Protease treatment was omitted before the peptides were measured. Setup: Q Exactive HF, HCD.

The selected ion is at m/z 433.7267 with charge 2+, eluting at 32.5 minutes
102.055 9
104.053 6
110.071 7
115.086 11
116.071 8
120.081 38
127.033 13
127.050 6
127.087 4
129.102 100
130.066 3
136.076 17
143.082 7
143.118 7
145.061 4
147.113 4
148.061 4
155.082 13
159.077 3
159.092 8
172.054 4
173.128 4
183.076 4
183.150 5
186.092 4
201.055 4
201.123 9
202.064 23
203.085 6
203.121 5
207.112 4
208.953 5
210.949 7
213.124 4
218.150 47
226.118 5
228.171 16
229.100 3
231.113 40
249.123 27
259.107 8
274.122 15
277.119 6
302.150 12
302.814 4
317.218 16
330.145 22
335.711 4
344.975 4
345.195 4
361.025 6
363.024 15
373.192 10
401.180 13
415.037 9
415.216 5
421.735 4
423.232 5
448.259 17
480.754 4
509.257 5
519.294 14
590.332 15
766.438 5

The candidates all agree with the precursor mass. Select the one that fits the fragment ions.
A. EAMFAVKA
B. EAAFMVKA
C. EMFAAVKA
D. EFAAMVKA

D, sequence EFAAMVKA. A count of matched b and y ions gives 2 for A, 3 for B, 2 for C and 6 for D.

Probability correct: 99%
Fragment annotation:
102.055: a1
104.053: imm. M
120.081: imm. F
201.123: y2-NH3
218.150: y2
249.123: a2
259.107: b2-H2O
274.122: int. AAM
277.119: b2
317.218: y3
330.145: b3-H2O
373.192: int. AAMV
401.180: b4-H2O
448.259: y4
519.294: y5
590.332: y6